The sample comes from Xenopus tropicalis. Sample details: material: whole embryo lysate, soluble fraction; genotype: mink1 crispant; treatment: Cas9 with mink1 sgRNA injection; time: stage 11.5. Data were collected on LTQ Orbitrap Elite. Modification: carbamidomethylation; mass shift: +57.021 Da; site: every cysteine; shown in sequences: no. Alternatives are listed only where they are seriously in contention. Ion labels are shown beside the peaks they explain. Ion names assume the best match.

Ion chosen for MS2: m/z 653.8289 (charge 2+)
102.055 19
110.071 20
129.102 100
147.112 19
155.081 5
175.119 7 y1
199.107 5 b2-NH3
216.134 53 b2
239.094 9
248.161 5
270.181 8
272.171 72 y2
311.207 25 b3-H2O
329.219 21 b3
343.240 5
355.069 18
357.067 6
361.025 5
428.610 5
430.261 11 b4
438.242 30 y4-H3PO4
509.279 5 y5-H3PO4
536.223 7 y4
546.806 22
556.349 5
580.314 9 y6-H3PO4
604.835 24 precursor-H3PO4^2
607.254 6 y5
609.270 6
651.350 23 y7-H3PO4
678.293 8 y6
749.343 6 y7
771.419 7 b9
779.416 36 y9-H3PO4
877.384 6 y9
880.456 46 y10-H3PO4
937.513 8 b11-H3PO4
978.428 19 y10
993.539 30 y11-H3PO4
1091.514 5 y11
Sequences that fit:
1. SKLTGAAAAPS(+79.97)PR [99%]
Modified residues: phosphorylation on S11
Chemical formula: C52H92N17O20P
Monoisotopic mass: 1305.6442 Da
Mass error: -0.7 ppm
Intensity explained: 65%
Neutral mass: 1305.643 Da